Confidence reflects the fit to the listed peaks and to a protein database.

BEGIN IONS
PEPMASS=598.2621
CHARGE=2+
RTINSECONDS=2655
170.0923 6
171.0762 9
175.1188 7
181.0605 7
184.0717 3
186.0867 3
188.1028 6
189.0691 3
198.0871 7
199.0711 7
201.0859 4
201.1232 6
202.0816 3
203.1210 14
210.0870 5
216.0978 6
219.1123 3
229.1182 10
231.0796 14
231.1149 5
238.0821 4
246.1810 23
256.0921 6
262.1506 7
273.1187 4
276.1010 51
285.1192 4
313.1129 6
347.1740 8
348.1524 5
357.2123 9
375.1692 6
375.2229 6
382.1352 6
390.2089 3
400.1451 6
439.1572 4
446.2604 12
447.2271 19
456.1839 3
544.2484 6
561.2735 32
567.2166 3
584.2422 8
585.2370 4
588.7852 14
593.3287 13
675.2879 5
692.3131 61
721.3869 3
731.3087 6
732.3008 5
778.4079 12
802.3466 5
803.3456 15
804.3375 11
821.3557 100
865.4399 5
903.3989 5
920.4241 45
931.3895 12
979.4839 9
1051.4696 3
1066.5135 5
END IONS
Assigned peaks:
y1: 175.1188
int GQ: 186.0867
int GM: 189.0691
int VE-CO: 201.1232
int MV-CO: 203.1210
int VE: 229.1182
int MV: 231.1149
y2: 262.1506
b3: 276.1010
a4: 347.1740
b4: 375.1692
y3: 390.2089
y4: 447.2271
y5-NH3: 544.2484
y5: 561.2735
y6-NH3: 675.2879
y6: 692.3131
y7-H2O: 803.3456
y7: 821.3557
y8-NH3: 903.3989
y8: 920.4241
y9: 1051.4696
Possible peptides:
  SGMVEMNGQSR (99%)
Modified residues: none; Chemical formula: C45H78N16O18S2; Matched intensity: 59%; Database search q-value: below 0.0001; Protein's organism: Ruegeria pomeroyi; Observed mass: 1194.510 Da
Another precursor seems to contribute: QSGGSGQFAEVK (2+), giving b2 216.0978, y2 246.1810, b3 273.1187, y3 375.2229, y4 446.2604, y5 593.3287, y6 721.3869, y7 778.4079, y8 865.4399, y10 979.4839, y11 1066.5135

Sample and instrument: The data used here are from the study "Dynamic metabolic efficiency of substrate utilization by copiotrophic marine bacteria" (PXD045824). The study's record names Alteromonas macleodii and Ruegeria pomeroyi DSS-3. Sample conditions: strain: DSS-3; material: cells; medium: acetate. The peptides result from digestion with trypsin. These spectra were measured on Orbitrap Fusion.